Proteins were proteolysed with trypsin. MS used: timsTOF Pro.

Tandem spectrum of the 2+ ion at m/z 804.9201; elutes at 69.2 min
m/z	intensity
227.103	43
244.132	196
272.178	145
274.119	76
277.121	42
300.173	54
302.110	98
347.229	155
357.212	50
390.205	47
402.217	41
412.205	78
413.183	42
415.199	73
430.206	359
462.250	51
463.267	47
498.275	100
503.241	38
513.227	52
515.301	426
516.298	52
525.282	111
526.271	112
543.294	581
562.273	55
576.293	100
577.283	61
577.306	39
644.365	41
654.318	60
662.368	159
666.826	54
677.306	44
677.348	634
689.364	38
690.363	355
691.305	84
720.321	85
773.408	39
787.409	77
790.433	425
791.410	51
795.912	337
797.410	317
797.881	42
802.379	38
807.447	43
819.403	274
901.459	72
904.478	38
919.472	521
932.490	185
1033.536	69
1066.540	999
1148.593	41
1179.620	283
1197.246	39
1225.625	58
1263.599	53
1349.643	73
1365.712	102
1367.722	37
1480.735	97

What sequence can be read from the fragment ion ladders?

Taking the precursor at m/z 804.9201 with its charge of 2+, we get a neutral mass of 1607.826 Da.

y ladder as read from the C-terminus, with water plus a proton (19.018) as the base:
y(n) 347.229: +328.211 = a gap that this step does not resolve
y(n) 462.250: +115.021 = D
y(n) 576.293: +114.043 = N
y(n) 677.348: +101.055 = T
y(n) 790.433: +113.085 = L/I
y(n) 919.472: +129.039 = E
y(n) 1066.540: +147.068 = F
y(n) 1179.620: +113.080 = L/I
y(n) 1365.712: +186.092 = W
y(n) 1480.735: +115.023 = D
Beyond the last y ion, up to the whole peptide (MH+): 128.10 = K

b-ion ladder, read starting at the N-terminus, from a single proton (1.007):
b2 244.132: +243.125 = a gap that may be D + K, or R + S (this step gives no order)
b3 430.206: +186.074 = W
b4 543.294: +113.088 = L/I
b5 690.363: +147.069 = F
b6 819.403: +129.040 = E
b7 932.490: +113.087 = L/I
b8 1033.536: +101.046 = T
b(n) 1349.643: +316.107 = a gap that this step does not resolve
What is left from the last b ion to MH+ less water: 241.18 = a gap that may be K + L/I (this step gives no order)

The complement of y 347.229 lies 87.03 from b 1349.643: S

These steps get as far as KDWLFELTNDS(241.18 Da), leaving the gaps open. Each L may be isoleucine.

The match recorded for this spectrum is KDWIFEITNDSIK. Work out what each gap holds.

IK weighs 241.179, for the gap of 241.18.
Calculated mass 1607.820 Da; observed 1607.826 Da.

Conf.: firm
Matched peaks:
| m/z | ion |
|---|---|
| 227.103 | b_2-NH3 |
| 244.132 | b_2 |
| 272.178 | WI-CO internal |
| 277.121 | FE internal |
| 300.173 | WI internal |
| 347.229 | y_3 |
| 390.205 | IFE internal |
| 402.217 | a_3 |
| 412.205 | b_3-H2O |
| 413.183 | b_3-NH3 |
| 415.199 | DWI internal |
| 430.206 | b_3 |
| 462.250 | y_4 |
| 515.301 | a_4 |
| 525.282 | b_4-H2O |
| 526.271 | b_4-NH3 |
| 543.294 | b_4 |
| 576.293 | y_5 |
| 662.368 | a_5 |
| 677.348 | y_6 |
| 690.363 | b_5 |
| 773.408 | y_7-NH3 |
| 790.433 | y_7 |
| 791.410 | a_6 |
| 795.912 | p-H2O++ |
| 802.379 | b_6-NH3 |
| 819.403 | b_6 |
| 901.459 | y_8-H2O |
| 919.472 | y_8 |
| 932.490 | b_7 |
| 1033.536 | b_8 |
| 1066.540 | y_9 |
| 1179.620 | y_10 |
| 1349.643 | b_11 |
| 1365.712 | y_11 |
| 1480.735 | y_12 |